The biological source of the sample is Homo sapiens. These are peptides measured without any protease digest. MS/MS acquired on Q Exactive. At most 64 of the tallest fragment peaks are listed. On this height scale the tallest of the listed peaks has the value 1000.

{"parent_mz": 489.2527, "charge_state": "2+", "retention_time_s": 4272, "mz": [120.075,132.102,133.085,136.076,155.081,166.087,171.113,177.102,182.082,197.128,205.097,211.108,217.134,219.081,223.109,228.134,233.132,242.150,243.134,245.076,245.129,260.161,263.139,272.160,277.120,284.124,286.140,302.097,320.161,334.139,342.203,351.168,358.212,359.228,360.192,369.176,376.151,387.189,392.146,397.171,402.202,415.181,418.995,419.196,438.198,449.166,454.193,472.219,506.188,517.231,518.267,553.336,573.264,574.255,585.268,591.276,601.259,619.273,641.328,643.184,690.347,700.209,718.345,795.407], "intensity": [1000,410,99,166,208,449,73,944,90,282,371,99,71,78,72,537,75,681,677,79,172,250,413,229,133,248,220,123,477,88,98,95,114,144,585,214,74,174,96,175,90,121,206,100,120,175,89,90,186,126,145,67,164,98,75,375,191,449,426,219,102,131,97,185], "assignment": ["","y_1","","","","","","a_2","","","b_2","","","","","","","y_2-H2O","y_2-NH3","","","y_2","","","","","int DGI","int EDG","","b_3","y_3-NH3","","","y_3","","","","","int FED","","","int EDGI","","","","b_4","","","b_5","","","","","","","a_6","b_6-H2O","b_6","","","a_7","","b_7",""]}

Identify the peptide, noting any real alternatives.
1. GFEDGIVQL: 0.99

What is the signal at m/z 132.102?
The annotation at m/z 132.102 is y_1, which stands for the last residue (L), charge 1+.

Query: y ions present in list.
y1, y2 and y3.

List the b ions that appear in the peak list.
b2, b3, b4, b5, b6 and b7.

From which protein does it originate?
NFU1 iron-sulfur cluster scaffold homolog, mitochondrial (NFU1, Q9UMS0), residues 196 to 204.